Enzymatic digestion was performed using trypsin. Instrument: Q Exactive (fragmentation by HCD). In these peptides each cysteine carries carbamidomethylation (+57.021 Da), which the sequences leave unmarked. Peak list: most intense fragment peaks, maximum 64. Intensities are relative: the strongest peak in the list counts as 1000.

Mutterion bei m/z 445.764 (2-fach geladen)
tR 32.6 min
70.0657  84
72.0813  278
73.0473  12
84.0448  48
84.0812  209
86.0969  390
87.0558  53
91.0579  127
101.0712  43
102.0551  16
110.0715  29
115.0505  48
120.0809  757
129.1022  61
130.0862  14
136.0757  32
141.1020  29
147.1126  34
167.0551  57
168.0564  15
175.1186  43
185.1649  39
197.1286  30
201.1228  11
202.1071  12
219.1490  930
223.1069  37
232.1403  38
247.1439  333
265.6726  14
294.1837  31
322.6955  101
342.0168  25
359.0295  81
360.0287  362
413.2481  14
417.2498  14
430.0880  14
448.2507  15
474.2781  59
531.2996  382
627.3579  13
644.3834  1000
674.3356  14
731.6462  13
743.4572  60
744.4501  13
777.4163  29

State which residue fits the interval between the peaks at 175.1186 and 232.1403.
Gap of 57.0217 observed, consistent with residue mass 57.0215 for glycine (G).

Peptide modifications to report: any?
Yes, the peptide carries a diglycine remnant of ubiquitin on K5.

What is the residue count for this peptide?
7 residues.

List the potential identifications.
FVLGK[GG]GR
Confidence: secure, 99%

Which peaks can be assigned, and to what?
y1 175.1186; y2 232.1403; y3 474.2781; y4 531.2996; y5 644.3834; y5(2+) 322.6955; y6 743.4572; b2 247.1439; b4 417.2498; y5-NH3 627.3579; a2 219.1490; internal-LGK[GG] 413.2481; imm. V 72.0813; imm. L/I 86.0969; imm. F 120.0809

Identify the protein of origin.
BTB/POZ domain-containing protein 1 (Btbd1, P58544), residues 79 to 85.

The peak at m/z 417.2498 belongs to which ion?
The peak at m/z 417.2498 is the ion b4, which here means the first 4 residues (FVLG), charge 1+.

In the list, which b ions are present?
b2 and b4.